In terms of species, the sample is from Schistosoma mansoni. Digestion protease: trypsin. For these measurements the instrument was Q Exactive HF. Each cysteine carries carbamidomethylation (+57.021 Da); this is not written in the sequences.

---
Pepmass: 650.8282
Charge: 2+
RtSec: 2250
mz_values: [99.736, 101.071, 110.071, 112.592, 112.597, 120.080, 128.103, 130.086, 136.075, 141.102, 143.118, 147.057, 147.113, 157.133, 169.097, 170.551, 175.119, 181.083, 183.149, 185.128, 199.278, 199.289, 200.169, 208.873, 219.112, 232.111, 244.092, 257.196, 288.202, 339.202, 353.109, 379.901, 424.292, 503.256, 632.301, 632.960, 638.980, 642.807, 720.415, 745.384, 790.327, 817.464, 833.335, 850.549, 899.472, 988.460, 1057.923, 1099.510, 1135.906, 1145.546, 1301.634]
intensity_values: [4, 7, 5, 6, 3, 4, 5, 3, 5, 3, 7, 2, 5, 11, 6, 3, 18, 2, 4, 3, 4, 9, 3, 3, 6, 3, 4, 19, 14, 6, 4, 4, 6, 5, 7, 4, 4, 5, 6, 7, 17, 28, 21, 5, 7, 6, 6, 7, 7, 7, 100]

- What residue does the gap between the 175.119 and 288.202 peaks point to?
  A gap of 113.083 fits leucine or isoleucine (L/I), residue mass 113.084.

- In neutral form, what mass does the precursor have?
  Take the m/z, subtract 1.00728, multiply what remains by 2, and you get 1299.642 Da.

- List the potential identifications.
  - LAQDQLDNDIR (very strong)

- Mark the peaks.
  175.119  y1
288.202  y2
632.301  y5
745.384  y6
988.460  y8
185.128  b2
1099.510  y9-17
157.133  a2
101.071  imm(Q)

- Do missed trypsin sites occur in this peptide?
  None.

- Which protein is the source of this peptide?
  VWFA domain-containing protein (A0A5K4FEW3), residues 256 to 266.

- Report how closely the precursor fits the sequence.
  Calc. m/z 650.8282, error 0.0 ppm.

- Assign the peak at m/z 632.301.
  m/z 632.301: y5, the last 5 residues (DNDIR), charge 1+.